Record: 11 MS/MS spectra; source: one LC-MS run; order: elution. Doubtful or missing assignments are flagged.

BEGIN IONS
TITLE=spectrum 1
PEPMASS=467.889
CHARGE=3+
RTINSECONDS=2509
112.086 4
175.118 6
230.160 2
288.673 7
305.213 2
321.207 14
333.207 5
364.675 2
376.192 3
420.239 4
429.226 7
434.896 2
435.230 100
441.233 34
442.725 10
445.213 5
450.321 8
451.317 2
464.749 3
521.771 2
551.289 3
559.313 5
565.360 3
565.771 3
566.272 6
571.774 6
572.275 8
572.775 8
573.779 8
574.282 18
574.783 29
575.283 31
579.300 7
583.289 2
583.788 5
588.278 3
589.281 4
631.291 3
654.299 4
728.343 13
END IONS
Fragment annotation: 175.118 = y1+ +R, 376.192 = y3+ +NS, 420.239 = b1+ +[TMTpro]-D, 288.673 = b2++ +R, 445.213 = y4-H3PO4+, 631.291 = y5-H3PO4+, 728.343 = y6-H3PO4+, 364.675 = y6-H3PO4++, 442.725 = y7-H3PO4++, 559.313 = b2-NH3+, 464.749 = b5-H3PO4++, 521.771 = b6-H3PO4++, 435.230 = precursor-H3PO4+++, 112.086 = R-NH3 immonium, 305.213 = cleaved tag
Proposed peptide: [TMTpro]-DRPWS[Phospho]NSR, 98%
PTMs: a TMTpro tag on the N-terminus and phosphorylation on S5 | Calculated mass: 1400.6523 Da | Backbone bonds with an ion: 4 of 7 | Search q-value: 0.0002 | Order not fixed by the main ion series: P3-S5, N6-S7

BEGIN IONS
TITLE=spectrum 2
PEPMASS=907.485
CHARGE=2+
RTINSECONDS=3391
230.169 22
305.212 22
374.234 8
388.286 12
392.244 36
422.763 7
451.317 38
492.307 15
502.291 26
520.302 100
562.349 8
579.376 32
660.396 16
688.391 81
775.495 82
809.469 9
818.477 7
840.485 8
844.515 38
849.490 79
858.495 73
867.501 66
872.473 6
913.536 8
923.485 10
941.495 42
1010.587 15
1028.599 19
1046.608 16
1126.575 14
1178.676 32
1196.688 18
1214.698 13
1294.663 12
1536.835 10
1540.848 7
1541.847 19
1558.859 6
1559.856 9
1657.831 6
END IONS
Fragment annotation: 451.317 = y1+ +K[TMTpro], 579.376 = y2+ +Q, 775.495 = y4+ +PV, 1126.575 = y7+ +PSS[Phospho], 1294.663 = y9+ +PA, 392.244 = b1+ +[TMTpro]-S, 520.302 = b2+ +Q, 688.391 = b4+ +PA, 872.473 = b6+ +PS, 562.349 = y2-NH3+, 844.515 = y5-H3PO4+, 422.763 = y5-H3PO4++, 1028.599 = y7-H3PO4+, 1196.688 = y9-H3PO4+, 502.291 = b2-H2O+, 941.495 = b7-H3PO4+, 492.307 = a2+, 660.396 = a4+, 858.495 = precursor-H3PO4++, 305.212 = cleaved tag
Proposed peptide: [TMTpro]-SQPAPSS[Phospho]PVQK[TMTpro], 99%
PTMs: a TMTpro tag on the N-terminus, phosphorylation on S7 and a TMTpro tag on K11 | Calculated mass: 1812.9632 Da | Backbone bonds with an ion: 7 of 10 | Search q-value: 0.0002 | Order not fixed by the main ion series: P3-A4, P5-S6, P8-V9

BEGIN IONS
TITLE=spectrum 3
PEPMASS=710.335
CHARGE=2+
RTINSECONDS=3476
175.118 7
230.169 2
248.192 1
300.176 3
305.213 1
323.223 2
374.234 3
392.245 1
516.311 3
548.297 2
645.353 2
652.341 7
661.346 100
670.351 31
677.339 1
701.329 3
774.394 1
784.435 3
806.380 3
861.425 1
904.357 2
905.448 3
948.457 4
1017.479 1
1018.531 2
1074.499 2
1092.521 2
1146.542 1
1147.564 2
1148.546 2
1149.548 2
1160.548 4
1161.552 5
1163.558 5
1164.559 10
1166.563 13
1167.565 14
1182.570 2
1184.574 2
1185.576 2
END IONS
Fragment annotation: 175.118 = y1+ +R, 516.311 = y4+ +VLE, 645.353 = y5+ +E, 774.394 = y6+ +E, 861.425 = y7+ +S, 948.457 = y8+ +S, 904.357 = b5+, 548.297 = b3-H3PO4+, 677.339 = b4-H3PO4+, 806.380 = b5-H3PO4+, 905.448 = b6-H3PO4+, 1018.531 = b7-H3PO4+, 1147.564 = b8-H3PO4+, 661.346 = precursor-H3PO4++, 701.329 = precursor-H2O++, 305.213 = cleaved tag
Proposed peptide: [TMTpro]-S[Phospho]SSEEVLER, 80%; alternatively [TMTpro]-SS[Phospho]SEEVLER, 15%

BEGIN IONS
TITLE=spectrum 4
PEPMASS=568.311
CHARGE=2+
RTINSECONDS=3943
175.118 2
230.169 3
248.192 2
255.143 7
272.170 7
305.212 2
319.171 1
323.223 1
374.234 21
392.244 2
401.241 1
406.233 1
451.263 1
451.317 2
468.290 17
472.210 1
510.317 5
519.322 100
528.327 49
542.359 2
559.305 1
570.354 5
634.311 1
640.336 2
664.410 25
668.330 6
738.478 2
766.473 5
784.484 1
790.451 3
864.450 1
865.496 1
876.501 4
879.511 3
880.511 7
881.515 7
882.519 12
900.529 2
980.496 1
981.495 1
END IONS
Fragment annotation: 175.118 = y1+ +R, 272.170 = y2+ +P, 468.290 = y4+ +PV, 664.410 = y6+ +PV, 472.210 = b1+ +[TMTpro]-S[Phospho], 668.330 = b3+ +PV, 864.450 = b5+ +PV, 255.143 = y2-NH3+, 451.263 = y4-NH3+, 570.354 = b3-H3PO4+, 766.473 = b5-H3PO4+, 640.336 = a3+, 519.322 = precursor-H3PO4++, 559.305 = precursor-H2O++, 305.212 = cleaved tag
Proposed peptide: [TMTpro]-S[Phospho]PVPVPR, 95%
PTMs: a TMTpro tag on the N-terminus and phosphorylation on S1 | Calculated mass: 1134.6123 Da | Backbone bonds with an ion: 4 of 6 | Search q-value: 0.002 | Cleavage: one end was not made by the enzyme | Order not fixed by the main ion series: P2-V3, P4-V5

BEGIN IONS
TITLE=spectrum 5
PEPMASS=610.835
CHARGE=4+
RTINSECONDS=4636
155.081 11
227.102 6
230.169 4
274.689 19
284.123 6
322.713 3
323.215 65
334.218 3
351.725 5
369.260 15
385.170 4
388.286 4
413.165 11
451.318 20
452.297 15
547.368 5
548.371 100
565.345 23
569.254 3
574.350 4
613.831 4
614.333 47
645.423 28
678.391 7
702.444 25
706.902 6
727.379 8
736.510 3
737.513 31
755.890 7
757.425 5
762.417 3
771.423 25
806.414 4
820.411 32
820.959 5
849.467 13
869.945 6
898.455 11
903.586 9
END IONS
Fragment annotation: 451.318 = y1+ +K[TMTpro], 548.371 = y2+ +P, 274.689 = y2++, 645.423 = y3+ +P, 323.215 = y3++, 702.444 = y4+ +G, 351.725 = y4++, 737.513 = b1+ +[TMTpro]-K[TMTpro], 369.260 = b1++, 614.333 = b5++, 727.379 = b7++ +PE, 755.890 = b8++ +G, 820.411 = b9++ +E, 869.945 = b10++ +V, 898.455 = b11++ +G, 903.586 = b3-H3PO4+, 452.297 = b3-H3PO4++, 565.345 = b5-H3PO4++, 678.391 = b7-H3PO4++, 706.902 = b8-H3PO4++, 771.423 = b9-H3PO4++, 820.959 = b10-H3PO4++, 849.467 = b11-H3PO4++, 155.081 = int GP, 227.102 = int PE, 284.123 = int PEG, 413.165 = int EPEG, 569.254 = int PEGEVG
Proposed peptide: [TMTpro]-K[TMTpro]PS[Phospho]PEPEGEVGPPK[TMTpro], 99%
PTMs: a TMTpro tag on the N-terminus, a TMTpro tag on K1, phosphorylation on S3 and a TMTpro tag on K14 | Calculated mass: 2439.3232 Da | Backbone bonds with an ion: 9 of 13 | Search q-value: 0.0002 | Order not fixed by the main ion series: P2-E5, P6-E7

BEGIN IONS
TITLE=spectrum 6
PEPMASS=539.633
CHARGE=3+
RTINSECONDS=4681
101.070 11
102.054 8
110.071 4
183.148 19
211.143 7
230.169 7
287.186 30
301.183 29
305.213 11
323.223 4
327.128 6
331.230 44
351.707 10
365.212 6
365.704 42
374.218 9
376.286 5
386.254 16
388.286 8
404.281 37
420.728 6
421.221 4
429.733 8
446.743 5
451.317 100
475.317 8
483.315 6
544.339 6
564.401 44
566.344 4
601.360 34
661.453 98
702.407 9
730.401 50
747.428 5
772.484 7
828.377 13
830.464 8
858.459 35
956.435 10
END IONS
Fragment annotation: 451.317 = y1+ +K[TMTpro], 564.401 = y2+ +L, 661.453 = y3+ +P, 331.230 = y3++, 404.281 = b1+ +[TMTpro]-V, 475.317 = b2+ +A, 828.377 = b5+ +S[Phospho]GE, 956.435 = b6+ +Q, 772.484 = y4-NH3+, 544.339 = b3-H3PO4+, 601.360 = b4-H3PO4+, 730.401 = b5-H3PO4+, 858.459 = b6-H3PO4+, 376.286 = a1+, 183.148 = int PL-CO, 211.143 = int PL, 101.070 = Q immonium, 102.054 = E immonium, 305.213 = cleaved tag
Proposed peptide: [TMTpro]-VAS[Phospho]GEQPLK[TMTpro], 99%
PTMs: a TMTpro tag on the N-terminus, phosphorylation on S3 and a TMTpro tag on K9 | Calculated mass: 1615.8832 Da | Backbone bonds with an ion: 6 of 8 | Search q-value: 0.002 | Order not fixed by the main ion series: S3-E5

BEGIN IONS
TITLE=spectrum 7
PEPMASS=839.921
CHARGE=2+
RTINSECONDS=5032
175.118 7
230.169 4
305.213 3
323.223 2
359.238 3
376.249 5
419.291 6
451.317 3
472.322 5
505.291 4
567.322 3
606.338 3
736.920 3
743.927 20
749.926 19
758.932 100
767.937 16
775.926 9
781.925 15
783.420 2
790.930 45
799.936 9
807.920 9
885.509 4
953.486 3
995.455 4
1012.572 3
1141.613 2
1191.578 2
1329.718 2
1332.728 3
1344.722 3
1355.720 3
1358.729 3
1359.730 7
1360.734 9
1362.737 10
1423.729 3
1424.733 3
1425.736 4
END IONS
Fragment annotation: 175.118 = y1+ +R, 359.238 = y3+ +AI, 472.322 = y4+ +L, 376.249 = b1+ +[TMTpro]-A, 505.291 = b2+ +E, 606.338 = b3+ +T, 953.486 = b6+ +M[Oxidation]TV, 790.930 = precursor-H3PO4++, 807.920 = precursor-CH4SO++, 305.213 = cleaved tag
Proposed peptide: [TMTpro]-AETM[Oxidation]TVSS[Phospho]LAIR, 50%; alternatively [TMTpro]-AETM[Oxidation]TVS[Phospho]SLAIR, 35%

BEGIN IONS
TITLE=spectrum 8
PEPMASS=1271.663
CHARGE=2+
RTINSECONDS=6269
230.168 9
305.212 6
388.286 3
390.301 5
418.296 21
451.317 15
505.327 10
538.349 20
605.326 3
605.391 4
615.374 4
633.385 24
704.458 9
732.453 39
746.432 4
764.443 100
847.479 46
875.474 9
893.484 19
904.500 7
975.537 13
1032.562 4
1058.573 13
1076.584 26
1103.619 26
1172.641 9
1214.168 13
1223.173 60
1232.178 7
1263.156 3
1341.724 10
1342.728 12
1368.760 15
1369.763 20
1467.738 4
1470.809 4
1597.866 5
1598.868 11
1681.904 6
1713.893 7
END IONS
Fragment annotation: 451.317 = y1+ +K[TMTpro], 538.349 = y2+ +S, 764.443 = y4+ +PE, 893.484 = y5+ +E, 1103.619 = y7+ +PI, 418.296 = b1+ +[TMTpro]-L, 505.327 = b2+ +S, 633.385 = b3+ +Q, 732.453 = b4+ +V, 847.479 = b5+ +N[Deamidated], 904.500 = b6+ +G, 975.537 = b7+ +A, 746.432 = y4-H2O+, 875.474 = y5-H2O+, 1172.641 = y8-H2O+, 1368.760 = y10-H2O+, 1597.866 = y13-H3PO4+, 615.374 = b3-H2O+, 1058.573 = b8-H3PO4+, 1341.724 = b11-H3PO4+, 390.301 = a1+, 605.391 = a3+, 704.458 = a4+, 1263.156 = precursor-NH3++, 305.212 = cleaved tag, 1342.728 = b11-H3PO4+ 13C, 1369.763 = y10-H2O+ 13C
Proposed peptide: [TMTpro]-LSQVN[Deamidated]GAT[Phospho]PVSPIEPESK[TMTpro], 90%
PTMs: a TMTpro tag on the N-terminus, deamidation on N5, phosphorylation on T8 and a TMTpro tag on K18 | Calculated mass: 2541.3224 Da | Backbone bonds with an ion: 12 of 17 | Order not fixed by the main ion series: T8-S11, P12-I13, P15-E16

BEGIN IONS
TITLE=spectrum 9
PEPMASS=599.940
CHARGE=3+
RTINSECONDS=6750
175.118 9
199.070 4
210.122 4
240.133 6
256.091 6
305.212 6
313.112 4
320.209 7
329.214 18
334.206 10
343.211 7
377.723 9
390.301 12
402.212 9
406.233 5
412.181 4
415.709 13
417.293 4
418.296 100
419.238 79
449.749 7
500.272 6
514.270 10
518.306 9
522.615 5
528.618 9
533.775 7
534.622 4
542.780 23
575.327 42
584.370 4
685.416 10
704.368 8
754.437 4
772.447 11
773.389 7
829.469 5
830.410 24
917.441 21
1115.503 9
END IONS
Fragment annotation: 175.118 = y1+ +R, 419.238 = y3+ +PF, 210.122 = y3++, 518.306 = y4+ +V, 575.327 = y5+ +G, 704.368 = y6+ +E, 418.296 = b1+ +[TMTpro]-L, 402.212 = y3-NH3+, 773.389 = y7-H3PO4+, 830.410 = y8-H3PO4+, 415.709 = y8-H3PO4++, 917.441 = y9-H3PO4+, 584.370 = b3-H3PO4+, 685.416 = b4-H3PO4+, 772.447 = b5-H3PO4+, 829.469 = b6-H3PO4+, 390.301 = a1+, 305.212 = cleaved tag
Proposed peptide: [TMTpro]-LPS[Phospho]TSGS[Phospho]EGVPFR, 80%; alternatively [TMTpro]-LPST[Phospho]SGS[Phospho]EGVPFR, 15%

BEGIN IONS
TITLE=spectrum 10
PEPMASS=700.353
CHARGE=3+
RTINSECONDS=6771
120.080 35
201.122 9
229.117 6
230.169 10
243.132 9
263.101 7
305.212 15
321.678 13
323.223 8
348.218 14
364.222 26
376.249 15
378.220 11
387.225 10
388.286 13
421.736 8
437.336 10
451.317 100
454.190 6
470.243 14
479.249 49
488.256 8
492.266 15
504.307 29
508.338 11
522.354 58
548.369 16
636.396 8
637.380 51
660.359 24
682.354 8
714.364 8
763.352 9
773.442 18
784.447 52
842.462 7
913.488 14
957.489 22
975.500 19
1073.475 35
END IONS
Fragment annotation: 451.317 = y1+ +K[TMTpro], 522.354 = y2+ +A, 637.380 = y3+ +D, 784.447 = y4+ +F, 913.488 = y5+ +E, 376.249 = b1+ +[TMTpro]-A, 504.307 = b2+ +Q, 1073.475 = b7+, 660.359 = b4-H3PO4+, 773.442 = b5-H3PO4+, 975.500 = b7-H3PO4+, 201.122 = int LS, 229.117 = int DL, 243.132 = int LE, 263.101 = int FD, 120.080 = F immonium, 305.212 = cleaved tag
Proposed peptide: [TMTpro]-AQSS[Phospho]LSDLEFDAK[TMTpro], 50%; alternatively [TMTpro]-AQS[Phospho]SLSDLEFDAK[TMTpro], 45%

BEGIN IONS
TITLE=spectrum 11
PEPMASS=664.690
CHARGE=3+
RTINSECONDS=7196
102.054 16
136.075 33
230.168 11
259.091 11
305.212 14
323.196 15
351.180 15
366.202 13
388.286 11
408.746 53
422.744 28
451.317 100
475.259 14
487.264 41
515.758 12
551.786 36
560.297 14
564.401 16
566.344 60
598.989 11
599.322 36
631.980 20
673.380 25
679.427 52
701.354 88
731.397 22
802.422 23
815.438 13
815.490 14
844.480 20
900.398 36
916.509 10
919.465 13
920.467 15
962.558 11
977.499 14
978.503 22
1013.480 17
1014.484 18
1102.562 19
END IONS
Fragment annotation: 451.317 = y1+ +K[TMTpro], 566.344 = y2+ +D, 679.427 = y3+ +I, 701.354 = y9++, 731.397 = b5-H3PO4+, 844.480 = b6-H3PO4+, 1102.562 = b8-H3PO4+, 102.054 = E immonium, 305.212 = cleaved tag
Proposed peptide: [TMTpro]-TANAS[Phospho]LEEIIDK[TMTpro], 70%; alternatively [TMTpro]-T[Phospho]ANASLEEIIDK[TMTpro], 20%

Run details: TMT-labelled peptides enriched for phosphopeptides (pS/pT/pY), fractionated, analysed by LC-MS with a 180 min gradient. The sample: fraction: 5. Digestion: trypsin. Fragmented by HCD.